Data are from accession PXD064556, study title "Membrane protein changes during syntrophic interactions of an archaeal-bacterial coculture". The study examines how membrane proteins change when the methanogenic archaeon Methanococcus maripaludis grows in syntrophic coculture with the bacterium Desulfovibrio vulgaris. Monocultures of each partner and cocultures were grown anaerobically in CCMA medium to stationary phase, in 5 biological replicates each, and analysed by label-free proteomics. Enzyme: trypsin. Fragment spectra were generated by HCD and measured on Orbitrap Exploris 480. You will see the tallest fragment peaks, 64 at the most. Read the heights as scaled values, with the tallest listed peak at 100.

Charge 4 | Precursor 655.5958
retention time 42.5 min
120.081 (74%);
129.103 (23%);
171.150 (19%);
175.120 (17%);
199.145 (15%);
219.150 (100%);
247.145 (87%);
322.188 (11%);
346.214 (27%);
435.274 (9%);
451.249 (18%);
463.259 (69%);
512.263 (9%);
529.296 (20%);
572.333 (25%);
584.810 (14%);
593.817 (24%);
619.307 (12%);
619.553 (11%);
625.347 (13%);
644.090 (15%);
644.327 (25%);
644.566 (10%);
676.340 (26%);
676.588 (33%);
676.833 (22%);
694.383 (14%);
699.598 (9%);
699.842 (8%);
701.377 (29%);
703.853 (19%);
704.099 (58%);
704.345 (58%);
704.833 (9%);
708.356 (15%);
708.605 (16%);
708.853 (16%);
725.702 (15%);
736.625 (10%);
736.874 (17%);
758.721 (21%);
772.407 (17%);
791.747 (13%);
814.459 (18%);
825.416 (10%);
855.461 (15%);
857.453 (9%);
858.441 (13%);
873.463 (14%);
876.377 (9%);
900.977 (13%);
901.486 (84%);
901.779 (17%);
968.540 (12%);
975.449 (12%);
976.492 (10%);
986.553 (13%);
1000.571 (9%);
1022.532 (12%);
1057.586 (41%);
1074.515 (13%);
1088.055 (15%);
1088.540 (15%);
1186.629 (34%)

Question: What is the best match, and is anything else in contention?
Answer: VFVVMDKSGIDEIEGVSIEHLFR - confident

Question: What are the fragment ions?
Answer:
120.081  imm(F)
171.150  internal-VV-CO
175.120  y1
199.145  internal-VV
219.150  a2
247.145  b2
322.188  y2
346.214  b3
435.274  y3
451.249  y7++
529.296  y9++
572.333  y4
584.810  y10-H2O++
593.817  y10++
701.377  y5
708.853  b13-NH3++
725.702  y19+++
758.721  y20+++
791.747  y21+++
814.459  y6
857.453  y15++
901.486  y7
1000.571  y8
1022.532  y18++
1057.586  y9
1088.055  y19++
1186.629  y10

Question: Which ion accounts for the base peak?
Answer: That peak, m/z 219.150, is a2: the first 2 residues (VF), charge 1+, minus CO.

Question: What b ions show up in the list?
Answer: b2 and b3.

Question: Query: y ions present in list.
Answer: y1, y2, y3, y4, y5, y6, y7, y8, y9, y10, y15, y18, y19, y20 and y21.